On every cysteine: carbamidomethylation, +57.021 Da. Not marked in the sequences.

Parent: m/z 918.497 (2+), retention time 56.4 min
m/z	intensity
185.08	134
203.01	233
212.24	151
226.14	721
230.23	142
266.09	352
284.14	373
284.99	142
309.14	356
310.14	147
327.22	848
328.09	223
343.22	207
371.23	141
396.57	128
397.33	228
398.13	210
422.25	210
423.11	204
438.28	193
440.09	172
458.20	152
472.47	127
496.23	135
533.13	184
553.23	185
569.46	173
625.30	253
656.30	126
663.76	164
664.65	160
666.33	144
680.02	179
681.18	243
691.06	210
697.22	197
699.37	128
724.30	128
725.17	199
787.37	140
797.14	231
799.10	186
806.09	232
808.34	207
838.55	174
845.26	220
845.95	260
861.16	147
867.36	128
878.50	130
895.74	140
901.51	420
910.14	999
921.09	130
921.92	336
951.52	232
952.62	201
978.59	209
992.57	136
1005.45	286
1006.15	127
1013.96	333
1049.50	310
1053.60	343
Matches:
1) PQTIQESTGGIVEVLHK: confident
Modifications: none | Formula: C80H134N22O27 | Explained intensity: 30% | Backbone bonds with an ion: 9 of 16 | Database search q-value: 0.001 | Protein: Peroxisomal multifunctional enzyme type 2 (Hsd17b4, P51660) | Position in protein: 285-301 | Taxon: Mus musculus | Residues whose order the peaks leave open: P1-Q2, I4-E6, S7-T8, G9-I11, H16-K17
Annotated peaks: b3 = 327.22, b2 = 226.14, y2 = 284.14, b3-H2O = 309.14, y2-H2O = 266.09, y5 = 625.30, y9 = 951.52, y15++ = 806.09, y3 = 397.33, b4-H2O = 422.25, b6 = 697.22, y4 = 496.23, y6 = 724.30, b8-H2O = 867.36

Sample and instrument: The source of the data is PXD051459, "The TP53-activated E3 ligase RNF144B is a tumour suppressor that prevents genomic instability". organism=Mus musculus. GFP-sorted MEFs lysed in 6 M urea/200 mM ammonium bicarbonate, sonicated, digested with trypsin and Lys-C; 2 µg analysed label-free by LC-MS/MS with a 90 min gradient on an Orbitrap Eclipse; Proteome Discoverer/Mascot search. Recorded for this sample: material: oncogene-expressing (E1A, HRas G12V) mouse embryonic fibroblasts; genotype: control shRNA (Renilla); medium: DMEM with 10% FBS. Proteins were subjected to digestion with trypsin. Acquisition details: instrument Orbitrap Eclipse, fragmentation HCD. Expect fragment mass errors of up to 0.5 m/z.